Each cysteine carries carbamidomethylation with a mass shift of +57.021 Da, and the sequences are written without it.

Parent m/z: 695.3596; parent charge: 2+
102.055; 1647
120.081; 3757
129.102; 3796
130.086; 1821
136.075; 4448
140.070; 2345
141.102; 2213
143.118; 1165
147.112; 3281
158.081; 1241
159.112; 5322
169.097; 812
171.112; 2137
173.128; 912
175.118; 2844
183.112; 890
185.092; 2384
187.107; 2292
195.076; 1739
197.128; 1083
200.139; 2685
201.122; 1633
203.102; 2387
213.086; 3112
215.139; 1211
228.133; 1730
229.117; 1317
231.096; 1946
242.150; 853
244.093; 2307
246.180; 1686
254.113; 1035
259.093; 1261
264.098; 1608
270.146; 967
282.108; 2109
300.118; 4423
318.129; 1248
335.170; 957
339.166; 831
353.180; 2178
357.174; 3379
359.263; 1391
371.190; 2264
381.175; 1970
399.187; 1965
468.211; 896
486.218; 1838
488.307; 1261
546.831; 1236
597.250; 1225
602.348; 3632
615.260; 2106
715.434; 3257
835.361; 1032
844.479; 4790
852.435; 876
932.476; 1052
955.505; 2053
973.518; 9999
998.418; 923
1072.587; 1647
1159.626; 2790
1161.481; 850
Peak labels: 147.112 [y1 +K], 246.180 [y2 +V], 359.263 [y3 +I], 488.307 [y4 +E], 602.348 [y5 +N], 715.434 [y6 +I], 844.479 [y7 +E], 973.518 [y8 +E], 1072.587 [y9 +V], 1159.626 [y10 +S], 231.096 [b2 +ET], 318.129 [b3 +S], 129.102 [y1-H2O], 130.086 [y1-NH3], 955.505 [y8-H2O], 213.086 [b2-H2O], 300.118 [b3-H2O], 399.187 [b4-H2O], 102.055 [a1], 203.102 [a2], 339.166 [EIN-H2O internal], 357.174 [EIN internal], 486.218 [EEIN internal]
Best candidate: ETSVEEINEIVK (99%)
Mods: none
Mass error: +0.8 ppm
Bonds covered: 10 of 11
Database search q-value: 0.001
Precursor neutral mass: 1388.705 Da
Residues the ladder does not order: E1-T2

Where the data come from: Sample details: organism: Homo sapiens; material: dental calculus; extract: EDTA demineralization, FASP tryptic digest. Proteolysis was carried out with trypsin. Instrument | Q Exactive HF.